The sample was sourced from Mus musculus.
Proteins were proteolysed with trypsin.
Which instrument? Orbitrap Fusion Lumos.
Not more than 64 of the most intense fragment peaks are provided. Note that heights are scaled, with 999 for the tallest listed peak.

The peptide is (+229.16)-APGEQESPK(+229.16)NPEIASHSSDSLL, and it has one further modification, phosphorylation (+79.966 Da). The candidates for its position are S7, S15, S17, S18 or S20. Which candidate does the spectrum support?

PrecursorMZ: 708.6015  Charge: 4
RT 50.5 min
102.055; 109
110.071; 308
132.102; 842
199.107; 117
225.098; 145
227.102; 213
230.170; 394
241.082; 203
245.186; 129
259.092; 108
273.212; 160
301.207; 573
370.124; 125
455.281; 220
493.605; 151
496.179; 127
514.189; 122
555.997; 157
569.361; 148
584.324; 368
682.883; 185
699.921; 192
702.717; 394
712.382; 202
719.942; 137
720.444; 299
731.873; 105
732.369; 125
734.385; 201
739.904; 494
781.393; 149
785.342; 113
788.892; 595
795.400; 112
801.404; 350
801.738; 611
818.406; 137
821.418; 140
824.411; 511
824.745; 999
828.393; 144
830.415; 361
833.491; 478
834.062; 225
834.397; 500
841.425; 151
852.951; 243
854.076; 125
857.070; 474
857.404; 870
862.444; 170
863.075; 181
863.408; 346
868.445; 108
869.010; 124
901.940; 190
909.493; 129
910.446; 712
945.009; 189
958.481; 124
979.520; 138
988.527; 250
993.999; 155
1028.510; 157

A modification at S7 accounts for b10++ at 788.892, b12++ at 901.940 and b14++ at 993.999, whereas one at S15 does not. Modification at S7 explains b10++ at 788.892, b12++ at 901.940 and b14++ at 993.999; modification at S17 does not. b10++ at 788.892, b12++ at 901.940 and b14++ at 993.999 can be explained by S7 but not by S18. Modified at S7: (+229.16)-APGEQES(+79.97)PK(+229.16)NPEIASHSSDSLL.

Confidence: confident
Marked peaks:
* 102.06 = imm. E
* 110.07 = imm. H
* 132.10 = y1
* 199.11 = internal PE-CO
* 225.10 = internal SH
* 227.10 = internal PE
* 230.17 = intact tag
* 245.19 = y2
* 273.21 = a1
* 301.21 = b1
* 455.28 = b3
* 569.36 = internal PK(+229.16)N
* 584.32 = b4
* 682.88 = b9-H3PO4++
* 712.38 = b5
* 731.87 = b9++
* 732.37 = b9++ M+1
* 739.90 = b10-H3PO4++
* 788.89 = b10++
* 834.06 = b19+++
* 834.40 = b19+++ M+1
* 841.43 = b6
* 852.95 = b12-H3PO4++
* 863.08 = b20+++
* 863.41 = b20+++ M+1
* 901.94 = b12++
* 909.49 = b13-H3PO4++
* 910.45 = b7-H3PO4
* 945.01 = b14-H3PO4++
* 958.48 = b13++
* 988.53 = b15-H3PO4++
* 994.00 = b14++
* 1028.51 = b15-H2O++